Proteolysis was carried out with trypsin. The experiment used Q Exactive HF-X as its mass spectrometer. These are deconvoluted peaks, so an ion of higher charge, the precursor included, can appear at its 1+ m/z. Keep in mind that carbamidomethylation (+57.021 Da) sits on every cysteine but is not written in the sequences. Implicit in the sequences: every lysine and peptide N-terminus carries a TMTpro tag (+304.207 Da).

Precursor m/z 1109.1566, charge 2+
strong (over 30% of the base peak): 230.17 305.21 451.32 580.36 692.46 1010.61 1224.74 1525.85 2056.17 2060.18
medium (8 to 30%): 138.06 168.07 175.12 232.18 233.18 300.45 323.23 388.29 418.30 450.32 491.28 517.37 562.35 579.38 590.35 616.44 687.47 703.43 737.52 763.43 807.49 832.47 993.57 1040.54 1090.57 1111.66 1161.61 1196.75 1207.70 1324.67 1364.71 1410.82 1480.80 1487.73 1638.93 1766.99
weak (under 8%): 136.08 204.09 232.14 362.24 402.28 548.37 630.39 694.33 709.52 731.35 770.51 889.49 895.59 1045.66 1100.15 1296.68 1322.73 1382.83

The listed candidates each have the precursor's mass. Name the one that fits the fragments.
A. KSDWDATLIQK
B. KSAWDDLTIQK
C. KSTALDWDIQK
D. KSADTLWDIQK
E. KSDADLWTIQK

Result: D, KSADTLWDIQK. The matched b and y ions number 9 for A, 11 for B, 13 for C, 18 for D and 11 for E.

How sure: almost certain
Labelled peaks: tag ion (305.21), y(1) (451.32), y(2)-NH3 (562.35), y(2) (579.38), y(3) (692.46), a(1) (709.52), b(1) (737.52), b(8)^2+ (763.43), y(4) (807.49), b(3) (895.59), y(5) (993.57), b(4) (1010.61), precursor-H2O^2+ (1100.15), b(5) (1111.66), a(6) (1196.75), y(7) (1207.70), b(6) (1224.74), y(8) (1322.73), a(7) (1382.83), b(7) (1410.82), y(10) (1480.80), b(8) (1525.85), b(9) (1638.93), b(10) (1766.99)